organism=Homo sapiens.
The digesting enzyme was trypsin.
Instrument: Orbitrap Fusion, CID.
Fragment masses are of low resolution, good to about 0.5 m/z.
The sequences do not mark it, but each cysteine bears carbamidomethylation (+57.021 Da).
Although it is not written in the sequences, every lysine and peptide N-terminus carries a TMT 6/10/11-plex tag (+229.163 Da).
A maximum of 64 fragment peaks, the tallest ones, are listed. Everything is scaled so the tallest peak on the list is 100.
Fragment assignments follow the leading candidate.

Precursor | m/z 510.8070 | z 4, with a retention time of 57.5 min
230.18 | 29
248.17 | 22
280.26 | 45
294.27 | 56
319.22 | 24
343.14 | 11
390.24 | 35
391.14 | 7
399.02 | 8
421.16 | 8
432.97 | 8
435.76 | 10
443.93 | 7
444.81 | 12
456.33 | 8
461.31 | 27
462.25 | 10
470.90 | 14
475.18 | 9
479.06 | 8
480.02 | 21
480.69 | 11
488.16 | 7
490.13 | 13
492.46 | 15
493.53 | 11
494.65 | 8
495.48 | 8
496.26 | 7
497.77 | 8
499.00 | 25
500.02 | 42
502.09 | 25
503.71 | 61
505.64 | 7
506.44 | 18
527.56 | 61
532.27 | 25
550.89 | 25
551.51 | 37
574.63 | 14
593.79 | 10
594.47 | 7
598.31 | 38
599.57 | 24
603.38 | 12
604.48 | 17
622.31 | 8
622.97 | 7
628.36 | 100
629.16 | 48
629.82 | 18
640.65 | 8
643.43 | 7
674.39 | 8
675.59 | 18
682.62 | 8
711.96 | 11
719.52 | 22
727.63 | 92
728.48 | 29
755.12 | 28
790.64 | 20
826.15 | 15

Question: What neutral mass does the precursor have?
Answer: 2039.199 Da, from (m/z − 1.00728) × 4.

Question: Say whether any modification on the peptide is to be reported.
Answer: No, there is none to report.

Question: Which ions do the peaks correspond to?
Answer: 319.22 is y3 +GSR, 390.24 is y4 +A, 461.31 is y5 +A, 532.27 is y6 +A, 603.38 is y7 +A, 674.39 is y8 +A, 727.63 is y16 2+, 294.27 is b1 2+ +K, 598.31 is b7 2+, 719.52 is b10 2+ +TAA, 755.12 is b11 2+ +A, 503.71 is b11 3+, 790.64 is b12 2+ +A, 527.56 is b12 3+, 826.15 is b13 2+ +A, 622.97 is b16 3+ +AGS, 506.44 is prec-H2O 4+, 391.14 is y4 isotope, 462.25 is y5 isotope

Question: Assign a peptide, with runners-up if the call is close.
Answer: KPVSRPATAAAAAAGSR
P(correct): 99%